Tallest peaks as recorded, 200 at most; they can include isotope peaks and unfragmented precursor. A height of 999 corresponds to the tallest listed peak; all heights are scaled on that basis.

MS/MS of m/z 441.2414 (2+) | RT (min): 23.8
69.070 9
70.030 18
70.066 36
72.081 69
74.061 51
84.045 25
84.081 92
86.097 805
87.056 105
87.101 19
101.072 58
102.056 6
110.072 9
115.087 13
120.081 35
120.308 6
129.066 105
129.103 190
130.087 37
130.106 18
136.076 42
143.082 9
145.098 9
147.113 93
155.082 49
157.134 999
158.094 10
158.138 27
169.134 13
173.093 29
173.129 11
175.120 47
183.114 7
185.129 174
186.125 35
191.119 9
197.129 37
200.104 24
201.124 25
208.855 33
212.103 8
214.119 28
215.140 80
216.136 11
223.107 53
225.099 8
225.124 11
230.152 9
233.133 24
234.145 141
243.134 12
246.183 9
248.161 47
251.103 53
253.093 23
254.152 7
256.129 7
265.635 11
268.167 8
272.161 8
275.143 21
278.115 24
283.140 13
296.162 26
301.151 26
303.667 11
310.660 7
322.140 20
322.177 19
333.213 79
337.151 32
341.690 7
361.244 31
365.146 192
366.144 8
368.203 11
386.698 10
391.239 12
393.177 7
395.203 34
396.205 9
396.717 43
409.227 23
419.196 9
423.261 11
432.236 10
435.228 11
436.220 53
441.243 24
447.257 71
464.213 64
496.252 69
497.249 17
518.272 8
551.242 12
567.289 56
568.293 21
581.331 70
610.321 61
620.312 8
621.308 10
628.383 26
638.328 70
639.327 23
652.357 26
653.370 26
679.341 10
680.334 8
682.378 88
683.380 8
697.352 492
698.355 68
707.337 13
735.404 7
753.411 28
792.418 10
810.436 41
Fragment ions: 147.113 [y_1 +K]; 234.145 [y_2 +S]; 333.213 [y_3 +V]; 447.257 [y_4 +N]; 610.321 [y_5 +Y]; 697.352 [y_6 +S]; 810.436 [y_7 +I]; 185.129 [b_2 +AI]; 272.161 [b_3 +S]; 435.228 [b_4 +Y]; 129.103 [y_1-H2O]; 130.087 [y_1-NH3]; 216.136 [y_2-H2O]; 679.341 [y_6-H2O]; 396.717 [y_7-H2O 2+]; 254.152 [b_3-H2O]; 157.134 [a_2]; 432.236 [prec-H2O 2+]; 441.243 [prec 2+]; 173.129 [internal-IS-CO]; 183.114 [internal-IS-H2O]; 186.125 [internal-NV-CO]; 201.124 [internal-IS]; 214.119 [internal-NV]; 223.107 [internal-SY-CO]; 251.103 [internal-SY]; 278.115 [internal-YN]; 283.140 [internal-NVS-H2O]; 301.151 [internal-NVS]; 365.146 [internal-SYN]; 464.213 [internal-SYNV]; 72.081 [imm(V)]; 84.081 [imm(K-NH3)]; 86.097 [imm(L/I)]; 87.056 [imm(N)]; 136.076 [imm(Y)]; 87.101 [imm(L/I) iso1]; 130.106 [y_1-H2O iso1]; 158.138 [a_2 iso1]; 698.355 [y_6 iso1]
Putative IDs:
1) AISYNVSK | 99%
Mods: none
Formula: C39H64N10O13
Bonds covered: 7 of 7
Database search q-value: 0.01
Observed mass: 880.468 Da
Stretches of unproven order: none

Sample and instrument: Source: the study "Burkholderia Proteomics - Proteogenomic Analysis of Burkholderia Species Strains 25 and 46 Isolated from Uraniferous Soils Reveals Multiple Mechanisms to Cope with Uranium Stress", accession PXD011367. Organism of origin: Burkholderia sp. H5.7(2011). Two Burkholderia strains isolated from uranium-contaminated soil were grown in microcosms with or without uranyl nitrate to study how they cope with uranium stress. Cell proteomes from treated and untreated cultures at day 1, the time of maximum uranium depletion, were compared by label-free shotgun proteomics alongside genome sequencing. Experimental condition: strain: SRS-46; genome: SAMN08567954; material: cells; treatment: untreated (no uranium); dose: 0 µM uranium; time: 1 day; medium: 4 M medium with 0.04% yeast extract. Cleavage enzyme: trypsin. Which instrument? Q Exactive.